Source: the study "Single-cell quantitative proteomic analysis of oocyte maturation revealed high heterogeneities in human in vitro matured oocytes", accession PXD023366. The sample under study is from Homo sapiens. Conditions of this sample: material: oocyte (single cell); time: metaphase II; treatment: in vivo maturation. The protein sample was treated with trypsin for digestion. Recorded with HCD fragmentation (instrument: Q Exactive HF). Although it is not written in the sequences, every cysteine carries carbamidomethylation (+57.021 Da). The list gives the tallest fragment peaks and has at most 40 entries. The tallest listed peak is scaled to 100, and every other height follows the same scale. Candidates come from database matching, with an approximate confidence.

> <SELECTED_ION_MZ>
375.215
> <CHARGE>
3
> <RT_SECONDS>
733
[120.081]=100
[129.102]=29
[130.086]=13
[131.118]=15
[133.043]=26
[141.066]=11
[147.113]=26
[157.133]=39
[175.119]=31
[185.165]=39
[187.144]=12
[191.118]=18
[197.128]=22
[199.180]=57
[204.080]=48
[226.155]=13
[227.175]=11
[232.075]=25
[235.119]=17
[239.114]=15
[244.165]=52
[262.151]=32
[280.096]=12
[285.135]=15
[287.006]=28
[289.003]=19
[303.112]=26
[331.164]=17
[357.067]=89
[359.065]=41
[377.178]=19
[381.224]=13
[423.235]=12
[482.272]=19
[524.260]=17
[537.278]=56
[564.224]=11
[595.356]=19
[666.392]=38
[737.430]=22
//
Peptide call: LLCAALTHPK - 0.99
Formula: C50H86N14O13S
Calculated mass: 1122.6220 Da
Bonds covered: 8 of 9
Protein: NACHT, LRR and PYD domains-containing protein 13 (NLRP13, Q86W25)
Protein's organism: Homo sapiens
Neutral mass: 1122.623 Da
Order not shown by the fragments: none
Matched peaks: 147.113 -> y1, 244.165 -> y2, 381.224 -> y3, 191.118 -> y3++, 482.272 -> y4, 595.356 -> y5, 666.392 -> y6, 737.430 -> y7, 227.175 -> b2, 129.102 -> y1-H2O, 130.086 -> y1-NH3, 226.155 -> y2-H2O, 199.180 -> a2, 303.112 -> int CAA, 423.235 -> int ALTH, 133.043 -> Imm-C(cam)